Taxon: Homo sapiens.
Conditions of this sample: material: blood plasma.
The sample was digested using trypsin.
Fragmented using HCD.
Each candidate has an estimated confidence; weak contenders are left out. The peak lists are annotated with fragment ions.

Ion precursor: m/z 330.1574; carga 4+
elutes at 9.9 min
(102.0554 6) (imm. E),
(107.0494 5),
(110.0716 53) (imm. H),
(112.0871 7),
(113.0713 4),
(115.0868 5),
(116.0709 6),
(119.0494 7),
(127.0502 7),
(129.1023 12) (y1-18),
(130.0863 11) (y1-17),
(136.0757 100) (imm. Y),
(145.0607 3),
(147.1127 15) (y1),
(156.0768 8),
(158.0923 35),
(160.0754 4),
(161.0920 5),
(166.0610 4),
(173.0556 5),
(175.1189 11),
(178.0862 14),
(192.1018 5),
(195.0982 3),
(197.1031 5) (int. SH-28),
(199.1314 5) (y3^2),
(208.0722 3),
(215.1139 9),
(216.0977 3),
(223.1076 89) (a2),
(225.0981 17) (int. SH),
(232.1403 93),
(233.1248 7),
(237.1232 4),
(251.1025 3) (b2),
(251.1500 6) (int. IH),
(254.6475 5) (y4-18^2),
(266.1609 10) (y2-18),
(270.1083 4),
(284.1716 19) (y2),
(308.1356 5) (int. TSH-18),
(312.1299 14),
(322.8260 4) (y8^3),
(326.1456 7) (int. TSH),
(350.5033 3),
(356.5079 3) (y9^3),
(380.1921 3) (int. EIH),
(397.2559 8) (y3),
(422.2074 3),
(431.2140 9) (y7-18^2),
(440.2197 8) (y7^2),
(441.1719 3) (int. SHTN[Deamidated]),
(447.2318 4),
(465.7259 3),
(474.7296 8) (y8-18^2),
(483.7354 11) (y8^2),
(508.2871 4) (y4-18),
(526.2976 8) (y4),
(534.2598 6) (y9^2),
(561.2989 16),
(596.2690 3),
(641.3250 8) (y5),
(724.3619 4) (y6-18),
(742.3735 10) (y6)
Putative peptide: SYTSHTN[Deamidated]EIHK
ID confidence: high
Modifications: deamidation on N7; Formula: C56H84N16O21; Calculated monoisotopic mass: 1316.5997 Da; Precursor error: +0.6 ppm; Organism: Homo sapiens; Order not fixed by the main ion series: S1-Y2